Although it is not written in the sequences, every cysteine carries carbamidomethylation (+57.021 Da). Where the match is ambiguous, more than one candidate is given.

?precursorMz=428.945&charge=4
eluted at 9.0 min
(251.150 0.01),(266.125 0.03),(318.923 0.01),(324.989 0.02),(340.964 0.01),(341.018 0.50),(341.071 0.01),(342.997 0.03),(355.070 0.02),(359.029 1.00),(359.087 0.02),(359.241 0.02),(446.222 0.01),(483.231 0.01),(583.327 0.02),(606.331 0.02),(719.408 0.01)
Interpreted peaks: 359.241 = y3 +ALR, 583.327 = y5 +SH, 446.222 = y12+++
Best hit: CSEGNSHQMVSHALR, probability 0.60 / something unlisted, probability 0.40
Observed mass: 1711.751 Da

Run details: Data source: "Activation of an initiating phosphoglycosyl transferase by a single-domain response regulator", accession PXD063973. The sample was prepared from Myxococcus xanthus DK 1622. Recorded for this sample: strain: DK1622 background; material: cells. The peptides result from digestion with trypsin. Spectra were acquired by HCD fragmentation; the instrument was Orbitrap Exploris 480.